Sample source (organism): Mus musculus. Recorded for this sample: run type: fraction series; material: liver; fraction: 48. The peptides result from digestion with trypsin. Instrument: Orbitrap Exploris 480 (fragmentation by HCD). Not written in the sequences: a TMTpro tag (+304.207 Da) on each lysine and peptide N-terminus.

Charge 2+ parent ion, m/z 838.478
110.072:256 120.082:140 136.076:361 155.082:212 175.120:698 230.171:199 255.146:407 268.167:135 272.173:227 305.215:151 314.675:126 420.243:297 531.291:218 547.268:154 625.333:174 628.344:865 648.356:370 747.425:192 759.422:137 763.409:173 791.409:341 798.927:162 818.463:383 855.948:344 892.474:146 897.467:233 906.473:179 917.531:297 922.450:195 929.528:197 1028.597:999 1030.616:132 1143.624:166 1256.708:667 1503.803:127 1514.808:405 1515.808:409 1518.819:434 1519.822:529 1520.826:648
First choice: DLDVAVLVGSMPR
Reliability: almost certain
Could also be: n/a
Intensity explained: 44%
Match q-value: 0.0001
Protein: Malate dehydrogenase, cytoplasmic (Mdh1, P14152)
Location: 80-92
Order not fixed by the main ion series: G9-M11
Fragment assignments:
  175.120 y1
  255.146 y2-NH3
  272.173 y2
  305.215 whole tag
  420.243 b1
  547.268 y5
  648.356 b3
  747.425 b4
  759.422 y7
  818.463 b5
  917.531 b6
  929.528 y9
  1028.597 y10
  1030.616 b7
  1143.624 y11
  1256.708 y12